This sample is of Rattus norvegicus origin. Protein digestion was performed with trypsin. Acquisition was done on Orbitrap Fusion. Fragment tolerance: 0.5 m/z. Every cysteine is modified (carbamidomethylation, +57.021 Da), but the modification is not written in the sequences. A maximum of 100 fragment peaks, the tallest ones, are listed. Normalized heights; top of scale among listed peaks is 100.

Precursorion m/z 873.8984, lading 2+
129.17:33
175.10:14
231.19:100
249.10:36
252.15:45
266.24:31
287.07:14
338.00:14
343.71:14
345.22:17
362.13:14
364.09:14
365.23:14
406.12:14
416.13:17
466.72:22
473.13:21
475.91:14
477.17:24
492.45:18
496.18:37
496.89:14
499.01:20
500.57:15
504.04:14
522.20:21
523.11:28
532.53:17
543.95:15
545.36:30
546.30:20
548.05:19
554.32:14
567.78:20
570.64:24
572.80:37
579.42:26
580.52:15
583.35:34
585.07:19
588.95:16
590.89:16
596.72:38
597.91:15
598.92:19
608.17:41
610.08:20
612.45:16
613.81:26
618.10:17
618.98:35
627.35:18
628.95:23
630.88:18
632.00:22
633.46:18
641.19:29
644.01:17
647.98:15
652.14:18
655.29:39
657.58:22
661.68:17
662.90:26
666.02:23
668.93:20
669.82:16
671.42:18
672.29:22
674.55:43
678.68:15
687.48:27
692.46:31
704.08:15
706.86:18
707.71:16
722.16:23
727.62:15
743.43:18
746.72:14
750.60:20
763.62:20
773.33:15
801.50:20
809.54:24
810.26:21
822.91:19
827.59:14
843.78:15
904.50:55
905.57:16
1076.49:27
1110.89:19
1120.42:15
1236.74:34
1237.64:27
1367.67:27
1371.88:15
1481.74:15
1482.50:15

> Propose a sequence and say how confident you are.
1. KHNMCGDTEEEKIR | 99%

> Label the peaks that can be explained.
175.10: y1 | 266.24: b2 | 545.36: y4 | 618.98: y10++ | 671.42: b5 | 674.55: y5 | 904.50: y7 | 905.57: y7 iso1 | 1076.49: y9 | 1236.74: y10 | 1237.64: y10 iso1 | 1367.67: y11 | 1481.74: y12

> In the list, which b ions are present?
b2 and b5.

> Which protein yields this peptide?
Glutathione S-transferase Mu 5 (Gstm5, Q9Z1B2), residues 87 to 100.

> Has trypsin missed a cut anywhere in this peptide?
Missed after K1 and K12; count 2.